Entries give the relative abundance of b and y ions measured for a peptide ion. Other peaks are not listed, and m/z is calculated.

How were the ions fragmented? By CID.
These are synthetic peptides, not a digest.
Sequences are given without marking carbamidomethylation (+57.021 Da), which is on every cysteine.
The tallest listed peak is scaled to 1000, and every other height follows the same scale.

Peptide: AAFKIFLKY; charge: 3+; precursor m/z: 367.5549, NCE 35
143.0815(56) [b2] 182.0812(10) [y1] 209.6261(1) [b4(2+)] 212.1337(2) [y3(2+)] 266.1681(2) [b5(2+)] 285.6679(13) [y4(2+)]
290.1499(3) [b3] 310.1761(6) [y2] 339.7023(7) [b6(2+)] 342.2100(6) [y5(2+)] 406.2574(16) [y6(2+)] 418.2449(3) [b4]
423.2602(16) [y3] 460.2918(1) [b8(2+)] 479.7917(1000) [y7(2+)] 515.3102(146) [y8(2+)] 531.3289(5) [b5] 570.3286(12) [y4]
678.3973(1) [b6] 683.4127(12) [y5] 791.4814(1) [b7] 811.5076(1) [y6]

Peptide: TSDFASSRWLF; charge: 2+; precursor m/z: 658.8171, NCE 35
189.0870(2) [b2] 279.1703(39) [y2] 304.1139(54) [b3] 398.2110(5) [y6(2+)] 451.1823(49) [b4] 465.2496(42) [y3]
507.2638(11) [y8(2+)] 519.7356(92) [b9(2+)] 522.2195(120) [b5] 564.7773(54) [y9(2+)] 576.2776(1000) [b10(2+)] 608.2933(17) [y10(2+)]
609.2515(55) [b6] 621.3508(110) [y4] 696.2835(14) [b7] 708.3828(126) [y5] 795.4148(282) [y6] 852.3846(139) [b8]
866.4519(170) [y7] 1013.5203(55) [y8] 1038.4640(142) [b9] 1128.5472(53) [y9] 1151.5480(141) [b10] 1215.5793(2) [y10]

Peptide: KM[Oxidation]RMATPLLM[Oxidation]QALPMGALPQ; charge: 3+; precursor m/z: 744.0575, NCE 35
244.1292(65) [y2] 276.1376(1) [b2] 282.1432(1) [b4(2+)] 357.2133(17) [y3] 368.1856(1) [b6(2+)] 428.2504(1) [y4]
432.2387(2) [b3] 473.2541(4) [b8(2+)] 485.2718(2) [y5] 563.2792(3) [b4] 603.3138(12) [b10(2+)] 616.3123(6) [y6]
667.3431(6) [b11(2+)] 702.8616(13) [b12(2+)] 713.3651(39) [y7] 735.3640(24) [b6] 759.4037(48) [b13(2+)] 807.9301(5) [b14(2+)]
826.4492(7) [y8] 832.4168(5) [b7] 873.4503(15) [b15(2+)] 897.4863(4) [y9] 901.9611(10) [b16(2+)] 937.4796(111) [b17(2+)]
945.5009(3) [b8] 978.0174(7) [y18(2+)] 994.0216(1000) [b18(2+)] 1025.5448(5) [y10] 1042.5480(27) [b19(2+)] 1051.5350(4) [y19(2+)]
1058.5850(6) [b9] 1172.5802(1) [y11] 1205.6204(1) [b10] 1285.6643(1) [y12] 1517.8000(1) [b13]

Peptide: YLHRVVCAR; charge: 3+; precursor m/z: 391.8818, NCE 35
175.1190(5) [y1] 246.1561(6) [y2] 253.1312(4) [y4(2+)] 277.1547(85) [b2] 285.6610(17) [b4(2+)] 335.1952(37) [b5(2+)]
380.7160(282) [y6(2+)] 384.7294(28) [b6(2+)] 406.1867(47) [y3] 414.2136(23) [b3] 449.2454(1000) [y7(2+)] 464.7447(6) [b7(2+)]
500.2633(2) [b8(2+)] 505.7874(165) [y8(2+)] 570.3147(6) [b4] 604.3235(14) [y5] 669.3831(4) [b5] 768.4515(1) [b6]
897.4836(1) [y7]

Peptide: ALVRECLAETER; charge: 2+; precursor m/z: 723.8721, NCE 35
284.1969(43) [b3] 304.1616(33) [y2] 365.1892(4) [b6(2+)] 405.2092(541) [y3] 421.7313(18) [b7(2+)] 440.2980(162) [b4]
457.2498(23) [b8(2+)] 504.2267(10) [y8(2+)] 521.7711(18) [b9(2+)] 534.2518(158) [y4] 569.3406(190) [b5] 572.2950(37) [b10(2+)]
582.2773(85) [y9(2+)] 605.2889(319) [y5] 631.8115(134) [y10(2+)] 636.8163(28) [b11(2+)] 688.3536(81) [y11(2+)] 718.3730(127) [y6]
729.3712(65) [b6] 842.4553(245) [b7] 878.4036(446) [y7] 913.4924(417) [b8] 1007.4462(587) [y8] 1042.5350(1000) [b9]
1143.5826(163) [b10] 1163.5474(11) [y9] 1262.6157(3) [y10] 1272.6252(665) [b11]

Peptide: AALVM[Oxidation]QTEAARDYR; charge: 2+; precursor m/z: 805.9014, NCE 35
256.1656(8) [b3] 338.1823(1000) [y2] 355.2340(13) [b4] 440.7172(1) [y7(2+)] 453.2092(20) [y3] 491.2411(5) [y8(2+)]
502.2694(8) [b5] 555.2703(13) [y9(2+)] 609.3104(6) [y4] 628.7880(16) [y10(2+)] 630.3279(8) [b6] 637.3139(9) [b12(2+)]
678.3223(18) [y11(2+)] 680.3475(9) [y5] 731.3756(29) [b7] 734.8643(30) [y12(2+)] 751.3846(109) [y6] 770.3828(16) [y13(2+)]
860.4182(10) [b8] 880.4272(4) [y7] 931.4553(4) [b9] 981.4749(7) [y8] 1002.4924(4) [b10] 1109.5334(5) [y9]
1158.5936(16) [b11] 1256.5688(17) [y10] 1273.6205(863) [b12] 1355.6372(1) [y11] 1436.6838(22) [b13]

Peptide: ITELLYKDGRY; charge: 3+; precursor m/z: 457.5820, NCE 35
182.0812(14) [y1] 198.1055(1) [y3(2+)] 215.1390(67) [b2] 255.6190(4) [y4(2+)] 319.6665(18) [y5(2+)] 338.1823(2) [y2]
344.1816(11) [b3] 395.2037(31) [y3] 401.1981(29) [y6(2+)] 431.2577(17) [b7(2+)] 457.7402(1) [y7(2+)] 488.7711(8) [b8(2+)]
510.2307(70) [y4] 514.2822(53) [y8(2+)] 517.2819(1) [b9(2+)] 570.3497(27) [b5] 578.8035(825) [y9(2+)] 629.3273(1000) [y10(2+)]
638.3256(9) [y5] 733.4131(16) [b6] 801.3890(9) [y6] 861.5081(1) [b7] 914.4730(1) [y7] 976.5350(1) [b8]
1027.5571(1) [y8]

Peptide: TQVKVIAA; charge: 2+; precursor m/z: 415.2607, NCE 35
161.0921(159) [y2] 230.1135(541) [b2] 251.1734(1) [y5(2+)] 274.1761(27) [y3] 278.6763(1) [b5(2+)] 329.1819(132) [b3]
335.2183(38) [b6(2+)] 364.7369(40) [y7(2+)] 370.7369(468) [b7(2+)] 373.2445(13) [y4] 457.2769(14) [b4] 501.3395(211) [y5]
556.3453(60) [b5] 600.4079(1000) [y6] 669.4294(411) [b6] 728.4665(7) [y7] 740.4665(254) [b7]

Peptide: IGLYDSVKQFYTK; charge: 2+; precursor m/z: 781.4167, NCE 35
248.1605(138) [y2] 284.1969(106) [b3] 407.7265(10) [y6(2+)] 411.2238(210) [y3] 447.2602(59) [b4] 457.2607(12) [y7(2+)]
500.7767(110) [y8(2+)] 558.2902(473) [y9(2+)] 558.2922(473) [y4] 562.2871(194) [b5] 576.3084(16) [b10(2+)] 639.8219(528) [y10(2+)]
649.3192(37) [b6] 657.8401(13) [b11(2+)] 686.3508(485) [y5] 696.3639(369) [y11(2+)] 708.3639(55) [b12(2+)] 724.8746(1000) [y12(2+)]
748.3876(138) [b7] 814.4457(703) [y6] 876.4825(87) [b8] 913.5142(271) [y7] 1000.5462(796) [y8] 1004.5411(182) [b9]
1115.5731(775) [y9] 1151.6095(224) [b10] 1278.6365(322) [y10] 1314.6729(286) [b11] 1391.7206(27) [y11] 1415.7206(142) [b12]
1448.7421(26) [y12]

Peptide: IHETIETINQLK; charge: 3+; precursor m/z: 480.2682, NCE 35
147.1128(41) [y1] 190.6001(3) [b3(2+)] 241.1239(7) [b4(2+)] 251.1503(107) [b2] 260.1969(105) [y2] 297.6659(54) [b5(2+)]
308.1949(117) [y5(2+)] 358.7187(387) [y6(2+)] 362.1872(334) [b6(2+)] 380.1928(23) [b3] 388.2554(63) [y3] 412.7111(194) [b7(2+)]
423.2400(250) [y7(2+)] 469.2531(491) [b8(2+)] 481.2405(45) [b4] 502.2984(1000) [y4] 526.2745(50) [b9(2+)] 530.3058(8) [y9(2+)]
590.3038(141) [b10(2+)] 594.3246(308) [b5] 615.3824(186) [y5] 646.8459(196) [b11(2+)] 663.3566(35) [y11(2+)] 716.4301(362) [y6]
723.3672(197) [b6] 824.4149(130) [b7] 845.4727(62) [y7] 937.4989(6) [b8] 1179.6005(1) [b10]

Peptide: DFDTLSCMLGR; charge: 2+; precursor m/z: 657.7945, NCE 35
232.1404(223) [y2] 263.1026(54) [b2] 345.2245(233) [y3] 362.1674(8) [y6(2+)] 378.1296(163) [b3] 418.7095(53) [y7(2+)]
469.2333(34) [y8(2+)] 476.2650(353) [y4] 479.1772(166) [b4] 526.7468(281) [y9(2+)] 592.2613(651) [b5] 636.2956(567) [y5]
679.2933(185) [b6] 723.3276(1000) [y6] 836.4117(338) [y7] 839.3240(164) [b7] 937.4594(393) [y8] 970.3645(242) [b8]
1052.4863(282) [y9] 1083.4485(440) [b9] 1140.4700(77) [b10] 1199.5547(12) [y10]

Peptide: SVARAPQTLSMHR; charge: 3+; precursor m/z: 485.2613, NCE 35
156.5926(8) [y2(2+)] 175.1190(34) [y1] 187.1077(87) [b2] 207.6266(11) [b4(2+)] 222.1128(5) [y3(2+)] 243.1452(6) [b5(2+)]
258.1448(11) [b3] 265.6288(31) [y4(2+)] 291.6715(9) [b6(2+)] 312.1779(48) [y2] 322.1709(34) [y5(2+)] 355.7008(41) [b7(2+)]
372.6947(38) [y6(2+)] 406.2247(79) [b8(2+)] 414.2459(55) [b4] 443.2184(100) [y3] 506.2827(30) [b10(2+)] 520.7689(17) [y9(2+)]
530.2504(414) [y4] 571.8030(26) [b11(2+)] 582.3358(10) [b6] 634.3380(1000) [y11(2+)] 640.3324(62) [b12(2+)] 643.3344(89) [y5]
683.8723(13) [y12(2+)] 710.3944(49) [b7] 744.3821(118) [y6] 811.4421(59) [b8] 872.4407(4) [y7] 924.5261(9) [b9]
1011.5582(3) [b10] 1142.5986(4) [b11]

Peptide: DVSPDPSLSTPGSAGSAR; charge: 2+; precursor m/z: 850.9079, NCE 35
246.1561(2) [y2] 302.1347(30) [b3] 333.1881(6) [y3] 390.2096(33) [y4] 399.1874(2) [b4] 402.2039(1) [y9(2+)]
461.2467(22) [y5] 502.2620(2) [y11(2+)] 514.2144(46) [b5] 548.2787(12) [y6] 594.3044(158) [y13(2+)] 605.3002(10) [y7]
611.2672(4) [b6] 651.8179(4) [y14(2+)] 698.2991(37) [b7] 700.3442(1000) [y15(2+)] 702.3529(473) [y8] 743.8602(648) [y16(2+)]
793.3945(55) [y17(2+)] 803.4006(149) [y9] 811.3832(139) [b8] 890.4326(261) [y10] 898.4153(61) [b9] 999.4630(174) [b10]
1003.5167(55) [y11] 1090.5487(18) [y12] 1096.5157(3) [b11] 1153.5371(4) [b12] 1187.6014(261) [y13] 1240.5692(13) [b13]
1302.6284(12) [y14] 1311.6063(18) [b14] 1368.6278(4) [b15] 1399.6812(47) [y15] 1455.6598(4) [b16] 1486.7133(7) [y16]
1526.6969(9) [b17]

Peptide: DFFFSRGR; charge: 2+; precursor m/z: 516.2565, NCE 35
175.1190(10) [y1] 232.1404(10) [y2] 238.1404(2) [y4(2+)] 263.1026(30) [b2] 311.6746(12) [y5(2+)] 385.2088(41) [y6(2+)]
388.2415(3) [y3] 410.1711(16) [b3] 458.7430(1000) [y7(2+)] 475.2736(12) [y4] 557.2394(2) [b4] 622.3420(18) [y5]
644.2715(1) [b5] 769.4104(9) [y6] 800.3726(9) [b6] 857.3940(10) [b7]